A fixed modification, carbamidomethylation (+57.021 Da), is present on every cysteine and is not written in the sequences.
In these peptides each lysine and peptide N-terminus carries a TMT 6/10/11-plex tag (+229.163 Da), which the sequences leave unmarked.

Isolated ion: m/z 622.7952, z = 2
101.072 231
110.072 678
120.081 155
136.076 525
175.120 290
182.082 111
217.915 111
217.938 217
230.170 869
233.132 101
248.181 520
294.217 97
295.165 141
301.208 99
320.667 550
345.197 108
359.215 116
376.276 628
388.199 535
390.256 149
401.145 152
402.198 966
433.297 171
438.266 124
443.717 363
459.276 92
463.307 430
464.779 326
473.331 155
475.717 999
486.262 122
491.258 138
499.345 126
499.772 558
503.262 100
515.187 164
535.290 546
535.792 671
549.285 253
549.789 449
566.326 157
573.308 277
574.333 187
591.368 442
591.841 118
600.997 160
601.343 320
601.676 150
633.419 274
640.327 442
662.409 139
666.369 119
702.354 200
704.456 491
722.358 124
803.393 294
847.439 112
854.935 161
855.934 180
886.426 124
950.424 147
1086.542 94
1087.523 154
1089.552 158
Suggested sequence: AHSDYM[+15.9949]LY (99%)
Modified residues: oxidation on M6
Elemental formula: C53[13C]4H82N11[15N]O17S
Calculated monoisotopic mass: 1243.5746 Da
Precursor mass error: +1.0 ppm
Protein match: Cell adhesion molecule 1 (Cadm1, Q6AYP5)
Position in protein: 325-332
Organism: Rattus norvegicus
Observed mass: 1243.576 Da
Peptide ends: one end was not made by the enzyme
Residues whose order the peaks leave open: S3-D4
Peak identities: y(1) 182.082, y(2) 295.165, b(1) 301.208, b(2) 438.266, b(4) 640.327, b(4)^2+ 320.667, b(5) 803.393, b(5)^2+ 402.198, b(6) 950.424, b(6)^2+ 475.717, b(6)-CH4SO 886.426, imm(H) 110.072, imm(Y) 136.076, intact tag 230.170

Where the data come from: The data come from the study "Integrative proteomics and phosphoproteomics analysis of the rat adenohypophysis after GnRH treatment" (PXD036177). Sample origin: Rattus norvegicus. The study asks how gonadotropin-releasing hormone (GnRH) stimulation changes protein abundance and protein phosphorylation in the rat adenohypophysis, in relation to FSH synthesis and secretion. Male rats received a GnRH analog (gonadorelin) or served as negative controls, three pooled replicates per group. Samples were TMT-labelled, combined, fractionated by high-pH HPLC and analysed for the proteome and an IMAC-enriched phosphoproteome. Experimental condition: material: adenohypophysis; multiplexed conditions: negative control and GnRH (gonadorelin) treated. Proteins were subjected to digestion with trypsin. Setup: Q Exactive HF, HCD.